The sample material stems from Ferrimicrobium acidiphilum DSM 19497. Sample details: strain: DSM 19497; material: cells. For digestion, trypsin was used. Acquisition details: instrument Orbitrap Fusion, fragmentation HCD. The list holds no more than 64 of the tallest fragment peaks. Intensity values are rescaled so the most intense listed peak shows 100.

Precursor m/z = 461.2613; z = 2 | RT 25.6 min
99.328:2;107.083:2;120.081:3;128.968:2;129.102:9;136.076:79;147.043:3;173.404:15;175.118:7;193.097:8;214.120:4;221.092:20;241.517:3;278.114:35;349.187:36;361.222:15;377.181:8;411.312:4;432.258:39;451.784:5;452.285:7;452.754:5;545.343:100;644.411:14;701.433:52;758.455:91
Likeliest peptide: YGGVLASVR (confidence 0.99)
PTMs: none
Formula: C41H68N12O12
Calculated monoisotopic mass: 920.5080 Da
Bond coverage: 7 of 8
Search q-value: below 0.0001
Protein match: Beta-ketoadipyl-CoA thiolase (paaJ, A0A0D8FRY3)
Observed mass: 920.508 Da
Residues the ladder does not order: S7-V8
Peak assignments:
* 545.343 = y5
* 758.455 = y8
* 136.076 = immonium Y
* 701.433 = y7
* 432.258 = y4
* 349.187 = a4
* 278.114 = b3
* 221.092 = b2
* 361.222 = y3
* 644.411 = y6
* 193.097 = a2
* 377.181 = b4
* 175.118 = y1
* 452.754 = p-NH3^2+
* 214.120 = internal GGV